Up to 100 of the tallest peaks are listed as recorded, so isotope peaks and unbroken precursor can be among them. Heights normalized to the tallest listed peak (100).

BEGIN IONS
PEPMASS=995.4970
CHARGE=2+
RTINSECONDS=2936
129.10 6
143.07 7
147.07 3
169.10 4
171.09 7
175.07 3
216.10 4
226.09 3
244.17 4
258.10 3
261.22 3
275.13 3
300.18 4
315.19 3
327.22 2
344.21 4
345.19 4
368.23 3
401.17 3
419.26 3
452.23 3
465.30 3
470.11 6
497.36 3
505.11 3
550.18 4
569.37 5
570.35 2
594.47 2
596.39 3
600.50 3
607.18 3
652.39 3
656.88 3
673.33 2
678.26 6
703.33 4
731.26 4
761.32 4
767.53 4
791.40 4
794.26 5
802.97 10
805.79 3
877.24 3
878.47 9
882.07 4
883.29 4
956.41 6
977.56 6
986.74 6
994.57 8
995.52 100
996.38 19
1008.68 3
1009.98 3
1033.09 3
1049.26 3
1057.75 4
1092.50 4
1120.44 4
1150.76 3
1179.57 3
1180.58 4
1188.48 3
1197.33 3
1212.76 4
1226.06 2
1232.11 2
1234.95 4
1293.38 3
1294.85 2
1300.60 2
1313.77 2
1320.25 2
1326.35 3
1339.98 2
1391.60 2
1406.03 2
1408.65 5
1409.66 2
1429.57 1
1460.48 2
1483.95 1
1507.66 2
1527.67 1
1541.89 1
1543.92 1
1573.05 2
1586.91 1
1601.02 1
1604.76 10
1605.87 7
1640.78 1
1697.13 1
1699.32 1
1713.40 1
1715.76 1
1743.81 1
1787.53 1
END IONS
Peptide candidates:
1. AVSQPVDNSTISLQMGTNK - 99%
Modified residues: none
Precursor mass error: -2.1 ppm
Matched intensity: 26%
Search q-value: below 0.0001
Protein: Calponin (cnn3.S, A0A974D0M9)
Residues the ladder does not order: A1-V2, D7-N8, T10-I11, G16-T17
What each peak is: 147.07 = y1, 261.22 = y2, 419.26 = y4, 550.18 = y5, 678.26 = y6, 791.40 = y7, 878.47 = y8, 1092.50 = y10, 1179.57 = y11, 1408.65 = y13, 1507.66 = y14, 1604.76 = y15, 802.97 = y15²⁺, 171.09 = b2, 258.10 = b3, 129.10 = y1-H2O, 401.17 = y4-H2O, 1391.60 = y13-NH3, 1715.76 = y16-NH3, 368.23 = b4-H2O, 465.30 = b5-H2O, 143.07 = a2, 986.74 = parent-H2O²⁺, 1409.66 = y13 M+1, 1605.87 = y15 M+1

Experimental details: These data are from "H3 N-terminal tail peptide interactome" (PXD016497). This sample is of Xenopus laevis origin. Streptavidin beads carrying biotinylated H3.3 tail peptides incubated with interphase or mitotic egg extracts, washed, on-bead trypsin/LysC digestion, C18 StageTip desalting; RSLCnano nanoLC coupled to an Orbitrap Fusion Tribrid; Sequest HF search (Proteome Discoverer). The peptides result from digestion with trypsin. Fragmentation method: HCD. Fragment m/z values are accurate only to about 0.5.